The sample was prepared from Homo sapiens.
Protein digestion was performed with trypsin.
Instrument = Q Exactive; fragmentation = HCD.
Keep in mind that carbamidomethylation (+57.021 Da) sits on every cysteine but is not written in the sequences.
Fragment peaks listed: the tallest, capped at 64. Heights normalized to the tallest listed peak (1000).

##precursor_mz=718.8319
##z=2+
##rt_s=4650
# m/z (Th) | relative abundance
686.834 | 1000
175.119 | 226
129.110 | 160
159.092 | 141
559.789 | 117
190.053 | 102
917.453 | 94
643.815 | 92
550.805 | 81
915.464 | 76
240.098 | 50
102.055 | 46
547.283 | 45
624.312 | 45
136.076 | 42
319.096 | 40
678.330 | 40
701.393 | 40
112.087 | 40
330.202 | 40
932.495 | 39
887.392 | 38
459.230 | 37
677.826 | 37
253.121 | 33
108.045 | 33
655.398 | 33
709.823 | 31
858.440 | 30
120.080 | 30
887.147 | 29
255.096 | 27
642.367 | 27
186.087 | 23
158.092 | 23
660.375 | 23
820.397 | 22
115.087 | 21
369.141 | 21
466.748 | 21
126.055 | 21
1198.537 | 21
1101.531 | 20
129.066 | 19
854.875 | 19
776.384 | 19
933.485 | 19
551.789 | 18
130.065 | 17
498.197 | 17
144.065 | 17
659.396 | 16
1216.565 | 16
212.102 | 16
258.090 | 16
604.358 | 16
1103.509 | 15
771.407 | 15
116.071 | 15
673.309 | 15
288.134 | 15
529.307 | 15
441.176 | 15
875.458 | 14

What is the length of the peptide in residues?
Peptide length = 12 residues.

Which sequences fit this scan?
[+42.0106]-M[+15.9949]EWGSESAAVRR
Assignment confidence: 99%

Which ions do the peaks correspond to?
102.055: immonium E
112.087: immonium R-17
158.092: y1-17
159.092: immonium W
175.119: y1
190.053: b1
255.096: b2-64
319.096: b2
330.202: y6^2
441.176: b3-64
466.748: y9^2
498.197: b4-64
559.789: y10^2
624.312: y11^2
642.367: y6-17
659.396: y6
686.834: prec-64^2
709.823: prec-18^2
771.407: y7-17
858.440: y8-17
875.458: y8
915.464: y9-17
932.495: y9
1101.531: y10-17

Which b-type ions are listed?
b1 and b2.

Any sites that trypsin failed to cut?
1 missed: after R11.

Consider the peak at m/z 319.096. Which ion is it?
The peak at m/z 319.096 comes from b2, that is, the first 2 residues (ME), charge 1+.